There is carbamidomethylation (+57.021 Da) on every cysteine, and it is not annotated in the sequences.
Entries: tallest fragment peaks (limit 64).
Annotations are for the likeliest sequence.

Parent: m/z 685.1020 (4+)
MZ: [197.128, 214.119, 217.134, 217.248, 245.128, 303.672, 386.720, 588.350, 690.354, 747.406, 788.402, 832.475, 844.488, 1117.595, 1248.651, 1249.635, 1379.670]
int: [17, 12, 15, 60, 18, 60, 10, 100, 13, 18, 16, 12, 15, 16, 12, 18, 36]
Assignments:
y7: 844.488
y9 +CI: 1117.595
y10 +M: 1248.651
y11 +M: 1379.670
y11^2: 690.354
y13^2 +PV: 788.402
b5: 588.350
b7 +PF: 832.475
internal-PV: 197.128
internal-PF-CO: 217.134
internal-PF: 245.128
Best hit: KQFALPFESNPVMMCINNDLLKK (90%)
Modified residues: only the fixed ones | Chemical formula: C122H197N31O34S3 | Theoretical neutral mass: 2736.3801 Da | Error: -0.5 ppm | Organism: Streptococcus mutans | Neutral mass: 2736.379 Da | Residues whose order the peaks leave open: K1-L5, P6-F7, E8-N10, P11-V12, C15-I16, N17-K23

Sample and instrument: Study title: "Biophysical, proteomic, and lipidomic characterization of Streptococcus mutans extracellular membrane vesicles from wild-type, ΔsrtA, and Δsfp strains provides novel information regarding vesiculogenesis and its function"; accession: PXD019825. The sample is from Streptococcus mutans serotype C. Digest: trypsin. Data were collected on Q Exactive HF.